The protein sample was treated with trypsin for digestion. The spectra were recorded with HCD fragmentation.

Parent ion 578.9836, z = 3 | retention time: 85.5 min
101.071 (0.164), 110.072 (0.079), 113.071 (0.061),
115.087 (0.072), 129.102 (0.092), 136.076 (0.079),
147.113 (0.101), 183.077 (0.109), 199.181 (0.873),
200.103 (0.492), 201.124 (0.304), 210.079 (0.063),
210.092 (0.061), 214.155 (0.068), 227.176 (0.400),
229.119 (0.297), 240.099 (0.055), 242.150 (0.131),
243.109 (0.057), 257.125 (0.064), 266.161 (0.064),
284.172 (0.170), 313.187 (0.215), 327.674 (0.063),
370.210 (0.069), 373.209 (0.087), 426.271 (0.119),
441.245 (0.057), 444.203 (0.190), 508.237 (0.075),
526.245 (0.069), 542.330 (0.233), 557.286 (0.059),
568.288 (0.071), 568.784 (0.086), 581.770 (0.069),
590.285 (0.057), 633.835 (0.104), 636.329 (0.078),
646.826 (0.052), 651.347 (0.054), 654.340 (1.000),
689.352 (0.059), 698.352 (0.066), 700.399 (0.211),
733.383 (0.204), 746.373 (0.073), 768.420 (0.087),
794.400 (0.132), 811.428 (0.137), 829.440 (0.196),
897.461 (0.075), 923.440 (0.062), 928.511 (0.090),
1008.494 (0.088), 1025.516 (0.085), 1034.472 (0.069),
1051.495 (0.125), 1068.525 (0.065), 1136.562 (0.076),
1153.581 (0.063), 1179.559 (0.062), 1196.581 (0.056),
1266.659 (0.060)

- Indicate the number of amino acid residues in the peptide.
  It contains 14 residues.

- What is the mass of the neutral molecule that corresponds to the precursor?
  The m/z less the proton mass (1.00728), all multiplied by 3, is 1733.929 Da.

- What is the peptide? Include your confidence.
  LLAQIQQER(cit)PLC(cam)HK
Certainty: high, 90%
Could also be: LLAQIQQ(deam)ERPLC(cam)HK [very low, 10%]

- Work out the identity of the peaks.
  imm(Q) 101.07, imm(H) 110.07, y1-H2O 129.10, y1 147.11, a2 199.18, internal-AQ 200.10, internal-QI-CO 214.16, b2 227.18, internal-QI 242.15, internal-QQ 257.13, y2-H2O 266.16, y2 284.17, internal-LAQ 313.19, y5 2+ 327.67, internal-QIQ 370.21, b4 426.27, internal-AQIQ 441.25, y3 444.20, internal-PLC(cam)H 508.24, y4 557.29, y9-NH3 2+ 590.29, y10-NH3 2+ 646.83, y5 654.34, y12-NH3 2+ 746.37, y6-NH3 794.40, y6 811.43, y7-NH3 923.44, y8-NH3 1051.50, y8 1068.53, y9-NH3 1179.56, y9 1196.58

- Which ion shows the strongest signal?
  m/z 654.340: y5, the last 5 residues (PLCHK), charge 1+.

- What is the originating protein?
  Repetin (RPTN, Q6XPR3), residues 662 to 675.

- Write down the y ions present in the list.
  y1, y2, y3, y4, y5, y6, y8 and y9.

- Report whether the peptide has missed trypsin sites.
  Zero missed sites.